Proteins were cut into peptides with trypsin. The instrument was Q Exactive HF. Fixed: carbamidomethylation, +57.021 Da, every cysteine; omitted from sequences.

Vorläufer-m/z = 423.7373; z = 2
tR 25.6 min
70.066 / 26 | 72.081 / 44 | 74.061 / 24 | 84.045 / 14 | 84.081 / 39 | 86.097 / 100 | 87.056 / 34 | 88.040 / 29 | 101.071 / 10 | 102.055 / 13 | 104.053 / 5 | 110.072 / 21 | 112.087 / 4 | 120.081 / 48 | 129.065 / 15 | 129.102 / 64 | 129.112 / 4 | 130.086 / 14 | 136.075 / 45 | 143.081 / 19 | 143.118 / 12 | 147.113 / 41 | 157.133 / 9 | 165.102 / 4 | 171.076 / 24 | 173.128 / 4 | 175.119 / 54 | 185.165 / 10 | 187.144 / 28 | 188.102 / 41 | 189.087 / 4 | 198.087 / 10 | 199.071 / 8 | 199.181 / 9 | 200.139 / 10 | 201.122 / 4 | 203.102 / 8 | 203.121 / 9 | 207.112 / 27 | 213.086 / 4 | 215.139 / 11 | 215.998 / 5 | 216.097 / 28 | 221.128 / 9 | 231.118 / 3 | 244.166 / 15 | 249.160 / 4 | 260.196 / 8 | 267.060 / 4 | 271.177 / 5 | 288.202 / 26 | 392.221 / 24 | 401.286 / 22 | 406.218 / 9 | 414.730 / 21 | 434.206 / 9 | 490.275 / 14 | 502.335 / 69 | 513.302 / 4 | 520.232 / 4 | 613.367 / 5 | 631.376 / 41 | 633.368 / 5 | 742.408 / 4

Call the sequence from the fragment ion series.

The precursor m/z of 423.7373 at charge 2+ translates to a neutral mass of 845.460 Da.

y-ion ladder, read starting at the C-terminus, from H2O plus a proton (19.018):
y1 175.119: +156.101 = R
y2 288.202: +113.083 = L/I
y3 401.286: +113.084 = L/I
y4 502.335: +101.049 = T
y5 631.376: +129.041 = E
Step from the last y ion to MH+: 215.09 = perhaps N + T, or Q + S (order unknown)

Result: [215.09]ETLLR, incomplete where a mass is shown. L = Leu or Ile.

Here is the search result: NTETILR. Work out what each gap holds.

- NT: calculated 215.091, observed 215.09
Whole peptide: calculated 845.461 Da, measured 845.460.

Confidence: 0.99
Ions assigned:
175.12 y1
288.20 y2
401.29 y3
502.34 y4
631.38 y5
216.10 b2
271.18 y2-NH3
613.37 y5-H2O
198.09 b2-H2O
199.07 b2-NH3
87.06 a1
188.10 a2
414.73 precursor-H2O++
74.06 imm T
84.05 imm E-H2O
86.10 imm L/I
102.06 imm E
112.09 imm R-NH3
129.11 imm R